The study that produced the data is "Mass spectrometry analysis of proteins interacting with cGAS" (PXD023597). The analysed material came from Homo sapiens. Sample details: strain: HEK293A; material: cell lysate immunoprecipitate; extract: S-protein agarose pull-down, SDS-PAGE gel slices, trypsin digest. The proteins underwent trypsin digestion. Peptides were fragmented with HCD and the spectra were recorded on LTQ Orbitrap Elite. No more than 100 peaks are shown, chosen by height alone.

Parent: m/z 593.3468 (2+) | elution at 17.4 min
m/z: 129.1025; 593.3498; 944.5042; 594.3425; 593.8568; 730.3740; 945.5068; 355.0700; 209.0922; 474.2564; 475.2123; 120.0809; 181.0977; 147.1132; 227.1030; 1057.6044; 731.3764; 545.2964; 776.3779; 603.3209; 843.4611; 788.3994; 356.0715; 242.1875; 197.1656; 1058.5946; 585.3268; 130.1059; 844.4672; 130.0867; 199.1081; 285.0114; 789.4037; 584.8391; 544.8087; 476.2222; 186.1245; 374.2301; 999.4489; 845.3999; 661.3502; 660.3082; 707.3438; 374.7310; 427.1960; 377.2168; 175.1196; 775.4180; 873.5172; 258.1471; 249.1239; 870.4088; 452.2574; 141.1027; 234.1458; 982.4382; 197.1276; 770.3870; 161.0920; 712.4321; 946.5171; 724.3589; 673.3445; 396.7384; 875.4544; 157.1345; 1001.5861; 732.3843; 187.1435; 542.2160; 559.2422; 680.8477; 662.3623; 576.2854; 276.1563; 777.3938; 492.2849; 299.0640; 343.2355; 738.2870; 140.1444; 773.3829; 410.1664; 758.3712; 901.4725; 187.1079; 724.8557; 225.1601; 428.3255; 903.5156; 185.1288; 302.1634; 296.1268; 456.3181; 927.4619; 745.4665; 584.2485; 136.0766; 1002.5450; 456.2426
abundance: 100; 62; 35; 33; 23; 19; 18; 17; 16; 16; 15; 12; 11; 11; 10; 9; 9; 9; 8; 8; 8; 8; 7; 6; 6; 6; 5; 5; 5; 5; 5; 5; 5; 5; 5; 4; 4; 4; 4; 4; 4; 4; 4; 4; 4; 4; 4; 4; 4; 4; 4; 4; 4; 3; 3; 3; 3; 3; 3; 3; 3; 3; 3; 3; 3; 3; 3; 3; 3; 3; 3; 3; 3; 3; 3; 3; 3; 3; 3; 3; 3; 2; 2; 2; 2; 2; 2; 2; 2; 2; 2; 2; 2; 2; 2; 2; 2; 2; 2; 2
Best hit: KITIGQAPTEK
P(correct): 99%
Mods: none
Theoretical neutral mass: 1184.6765 Da
Error: +2.2 ppm
Backbone bonds with an ion: 9 of 10
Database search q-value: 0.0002
Protein: C-1-tetrahydrofolate synthase, cytoplasmic (MTHFD1, P11586)
Residues: 543-553
Protein's organism: Homo sapiens
Order taken from the database: P8-T9
Ions assigned:
| m/z | ion |
|---|---|
| 129.1025 | y1-H2O |
| 130.0867 | y1-NH3 |
| 130.1059 | y1-H2O M+1 |
| 147.1132 | y1 |
| 225.1601 | b2-NH3 |
| 242.1875 | b2 |
| 258.1471 | y2-H2O |
| 276.1563 | y2 |
| 343.2355 | b3 |
| 396.7384 | b8-NH3 2+ |
| 428.3255 | a4 |
| 456.2426 | y4-H2O |
| 456.3181 | b4 |
| 474.2564 | y4 |
| 545.2964 | y5 |
| 584.8391 | precursor-NH3 2+ |
| 593.3498 | precursor 2+ |
| 593.8568 | precursor 2+ M+1 |
| 673.3445 | y6 |
| 712.4321 | b7 |
| 730.3740 | y7 |
| 731.3764 | y7 M+1 |
| 732.3843 | y7 M+2 |
| 843.4611 | y8 |
| 844.4672 | y8 M+1 |
| 944.5042 | y9 |
| 945.5068 | y9 M+1 |
| 946.5171 | y9 M+2 |
| 1057.6044 | y10 |